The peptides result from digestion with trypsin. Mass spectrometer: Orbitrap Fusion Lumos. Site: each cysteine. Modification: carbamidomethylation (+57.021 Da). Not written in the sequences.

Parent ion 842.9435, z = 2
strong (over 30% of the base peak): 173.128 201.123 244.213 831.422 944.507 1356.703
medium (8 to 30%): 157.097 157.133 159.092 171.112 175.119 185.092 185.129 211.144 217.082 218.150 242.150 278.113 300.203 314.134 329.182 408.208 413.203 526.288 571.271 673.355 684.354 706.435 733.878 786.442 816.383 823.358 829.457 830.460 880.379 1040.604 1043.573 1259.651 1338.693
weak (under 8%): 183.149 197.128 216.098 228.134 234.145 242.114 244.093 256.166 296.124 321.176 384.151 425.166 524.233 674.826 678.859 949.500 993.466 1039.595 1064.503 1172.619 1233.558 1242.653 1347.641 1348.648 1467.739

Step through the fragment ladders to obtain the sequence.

The 2+ precursor at m/z 842.9435 corresponds to a neutral mass of 1683.872 Da.

Take water plus a proton (19.018) as the start and read the y series from the C-terminus:
y2 234.145: +215.127 = a gap that fits K + S (order open)
y3 321.176: +87.031 = S
y4 408.208: +87.032 = S
y5 571.271: +163.063 = Y
y6 684.354: +113.083 = L/I
y7 831.422: +147.068 = F
y8 944.507: +113.085 = L/I
y9 1043.573: +99.066 = V
y10 1172.619: +129.046 = E
y11 1259.651: +87.032 = S
y12 1356.703: +97.052 = P
Subtracting the last y ion from MH+: 328.18 = a gap, left open

Beginning at a proton (1.007), read the b ions from the N-terminus:
b2 201.123: +200.116 = a gap that fits L/I + S, or T + V (order open)
b3 329.182: +128.059 = Q

These steps get as far as [gap 200.116]QPSEVLFLYSS[gap 215.127], leaving the gaps open. I and L are not distinguished.

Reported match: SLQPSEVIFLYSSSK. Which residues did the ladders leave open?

200.116: SL, 200.116 by calculation
215.127: SK, 215.127 by calculation
Its calculated mass is 1683.872 Da, and the precursor gives 1683.872.

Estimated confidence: 99%
Peak annotations:
234.145  y(2)
321.176  y(3)
408.208  y(4)
571.271  y(5)
684.354  y(6)
831.422  y(7)
944.507  y(8)
1043.573  y(9)
1172.619  y(10)
1259.651  y(11)
1356.703  y(12)
678.859  y(12)++
201.123  b(2)
329.182  b(3)
1338.693  y(12)-H2O
1467.739  y(13)-NH3
733.878  y(13)-H2O++
173.128  a(2)
157.097  int. PS-CO
185.092  int. PS
217.082  int. SE
296.124  int. PSE-H2O
314.134  int. PSE
413.203  int. PSEV
425.166  int. YSSS
526.288  int. PSEVI
673.355  int. PSEVIF
Another precursor seems to contribute: GLAVM(ox)NTFGPDNIIAIGGGSAM(ox)DAAK/3 at m/z 841.74, with b(2) 171.112, y(2) 218.150, b(3) 242.150, y(9) 823.358, y(10) 880.379, y(11) 993.466, y(12) 1064.503, b(12) 1233.558